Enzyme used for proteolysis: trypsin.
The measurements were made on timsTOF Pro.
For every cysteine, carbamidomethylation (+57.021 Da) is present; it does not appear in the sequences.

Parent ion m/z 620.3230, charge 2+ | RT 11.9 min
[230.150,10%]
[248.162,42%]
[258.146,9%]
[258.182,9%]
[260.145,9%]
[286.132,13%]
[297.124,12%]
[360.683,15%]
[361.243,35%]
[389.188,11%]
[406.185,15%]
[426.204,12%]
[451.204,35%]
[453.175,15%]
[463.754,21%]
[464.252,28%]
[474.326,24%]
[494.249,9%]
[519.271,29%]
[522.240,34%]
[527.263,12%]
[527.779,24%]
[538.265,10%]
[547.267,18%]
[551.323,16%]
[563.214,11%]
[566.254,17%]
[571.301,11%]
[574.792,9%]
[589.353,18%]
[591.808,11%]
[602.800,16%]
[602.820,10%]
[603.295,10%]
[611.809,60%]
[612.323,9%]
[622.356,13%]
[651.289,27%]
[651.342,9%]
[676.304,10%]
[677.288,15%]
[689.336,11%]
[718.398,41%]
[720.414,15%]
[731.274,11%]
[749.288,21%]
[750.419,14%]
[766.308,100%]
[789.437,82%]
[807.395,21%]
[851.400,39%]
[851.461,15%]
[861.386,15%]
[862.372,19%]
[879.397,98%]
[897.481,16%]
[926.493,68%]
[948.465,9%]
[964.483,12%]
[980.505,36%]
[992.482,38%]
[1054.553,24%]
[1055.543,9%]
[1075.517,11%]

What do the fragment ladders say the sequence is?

The precursor, m/z 620.3230 with charge state 2+, has neutral mass 1238.631 Da.

Beginning at water plus a proton (19.018), read the y ions from the C-terminus:
y2 248.162: +229.144 = a gap that fits K + T (order open)
y3 361.243: +113.081 = L/I
y4 474.326: +113.083 = L/I
y5 589.353: +115.027 = D
y6 718.398: +129.045 = E
y7 789.437: +71.039 = A
y8 926.493: +137.056 = H
y9 1054.553: +128.060 = Q
End of the y ladder to MH+: 185.09 = a gap that fits A + N, or G + Q (order open)

b ladder, starting at 1.007 for a proton, read from the N-terminus:
b ion 451.204: +450.197 = an open gap
b ion 522.240: +71.036 = A
b ion 651.289: +129.049 = E
b ion 766.308: +115.019 = D
b ion 879.397: +113.089 = L/I
b ion 992.482: +113.085 = L/I
Going from the last b ion to the whole peptide (MH+ minus water): 229.15 = a gap that fits K + T (order open)

That gives [185.09]QHAEDLL[229.144]; these steps do not settle the rest. L = Leu or Ile.

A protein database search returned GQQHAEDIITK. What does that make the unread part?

Gap 185.09 -> GQ (185.080)
Gap 229.144 -> TK (229.143)
Calculated mass 1238.626 Da; observed 1238.631 Da.

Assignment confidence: 99%
Annotated peaks: 248.16 (y2), 361.24 (y3), 474.33 (y4), 589.35 (y5), 718.40 (y6), 789.44 (y7), 926.49 (y8), 463.75 (y8^2), 1054.55 (y9), 527.78 (y9^2), 591.81 (y10^2), 451.20 (b4), 522.24 (b5), 651.29 (b6), 766.31 (b7), 879.40 (b8), 992.48 (b9), 547.27 (b10^2), 230.15 (y2-H2O), 519.27 (y9-NH3^2), 297.12 (b3-NH3), 749.29 (b7-NH3), 861.39 (b8-H2O), 862.37 (b8-NH3), 1075.52 (b10-H2O), 538.27 (b10-H2O^2), 494.25 (a5), 851.40 (a8), 964.48 (a9), 611.81 (p-NH3^2), 453.18 (internal HAED)